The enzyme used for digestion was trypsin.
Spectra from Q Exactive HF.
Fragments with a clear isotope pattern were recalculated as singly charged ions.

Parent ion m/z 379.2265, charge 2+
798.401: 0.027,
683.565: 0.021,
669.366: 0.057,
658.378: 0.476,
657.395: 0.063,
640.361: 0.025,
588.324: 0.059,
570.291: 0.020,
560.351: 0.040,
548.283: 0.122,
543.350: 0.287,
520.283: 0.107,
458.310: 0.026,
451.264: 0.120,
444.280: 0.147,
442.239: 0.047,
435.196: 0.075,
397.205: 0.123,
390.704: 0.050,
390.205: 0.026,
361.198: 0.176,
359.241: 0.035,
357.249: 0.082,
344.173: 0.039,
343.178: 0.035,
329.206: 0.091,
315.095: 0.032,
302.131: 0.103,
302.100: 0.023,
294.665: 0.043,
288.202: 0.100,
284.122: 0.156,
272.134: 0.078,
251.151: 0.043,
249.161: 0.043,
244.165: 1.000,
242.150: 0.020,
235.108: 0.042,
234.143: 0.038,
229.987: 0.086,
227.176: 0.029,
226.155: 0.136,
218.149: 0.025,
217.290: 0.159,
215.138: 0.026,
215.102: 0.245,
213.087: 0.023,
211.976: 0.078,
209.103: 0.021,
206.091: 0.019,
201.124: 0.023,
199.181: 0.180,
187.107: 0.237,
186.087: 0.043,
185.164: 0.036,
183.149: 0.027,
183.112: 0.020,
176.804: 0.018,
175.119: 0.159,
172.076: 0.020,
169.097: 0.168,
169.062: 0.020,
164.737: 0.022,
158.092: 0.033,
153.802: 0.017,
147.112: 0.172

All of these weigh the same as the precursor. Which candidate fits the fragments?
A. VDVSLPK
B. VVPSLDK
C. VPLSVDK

Option A.

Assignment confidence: near certain
Assignments: 147.112 = y1, 183.112 = internal-SL-H2O, 187.107 = a2, 201.124 = internal-SL, 215.102 = b2, 226.155 = y2-H2O, 244.165 = y2, 357.249 = y3, 444.280 = y4, 543.350 = y5, 640.361 = y6-H2O, 658.378 = y6